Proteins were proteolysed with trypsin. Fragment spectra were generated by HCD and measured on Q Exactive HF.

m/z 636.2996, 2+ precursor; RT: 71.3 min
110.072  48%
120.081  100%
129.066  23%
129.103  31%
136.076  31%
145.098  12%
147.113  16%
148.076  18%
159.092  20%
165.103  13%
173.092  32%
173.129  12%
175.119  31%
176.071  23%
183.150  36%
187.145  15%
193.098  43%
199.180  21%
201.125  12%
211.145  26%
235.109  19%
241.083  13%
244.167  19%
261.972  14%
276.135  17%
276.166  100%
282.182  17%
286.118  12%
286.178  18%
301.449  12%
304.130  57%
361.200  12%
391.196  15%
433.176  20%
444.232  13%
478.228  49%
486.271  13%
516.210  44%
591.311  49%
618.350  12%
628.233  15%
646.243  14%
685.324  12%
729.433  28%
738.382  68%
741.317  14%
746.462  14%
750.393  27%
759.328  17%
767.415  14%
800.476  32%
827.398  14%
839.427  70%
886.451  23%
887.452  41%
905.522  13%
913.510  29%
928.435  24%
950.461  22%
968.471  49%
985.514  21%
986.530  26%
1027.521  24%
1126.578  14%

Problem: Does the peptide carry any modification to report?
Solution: Yes, the peptide carries formylation on the N-terminus.

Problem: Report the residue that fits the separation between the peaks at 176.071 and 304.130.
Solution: Spacing 128.059 -> glutamine (Q), residue mass 128.059.

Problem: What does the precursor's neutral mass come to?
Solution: Take the m/z, subtract 1.00728, multiply what remains by 2, and you get 1270.585 Da.

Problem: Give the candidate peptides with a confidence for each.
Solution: (+27.99)-FQETFLSDTR, probability 90%

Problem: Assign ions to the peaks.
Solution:
120.081  immonium F
148.076  a1
173.129  internal LS-CO
175.119  y1
176.071  b1
201.125  internal LS
276.135  a2
276.166  y2
286.118  b2-H2O
304.130  b2
391.196  y3
433.176  b3
478.228  y4
516.210  b4-H2O
591.311  y5
738.382  y6
839.427  y7
950.461  y8-H2O
968.471  y8

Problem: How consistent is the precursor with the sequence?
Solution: Calculation gives m/z 636.2988, hence an error of +1.3 ppm.

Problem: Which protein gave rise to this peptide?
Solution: Serpin B6 (serpinb1l3, Q7T309), residues 101 to 110.

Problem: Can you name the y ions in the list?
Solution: y1, y2, y3, y4, y5, y6, y7 and y8.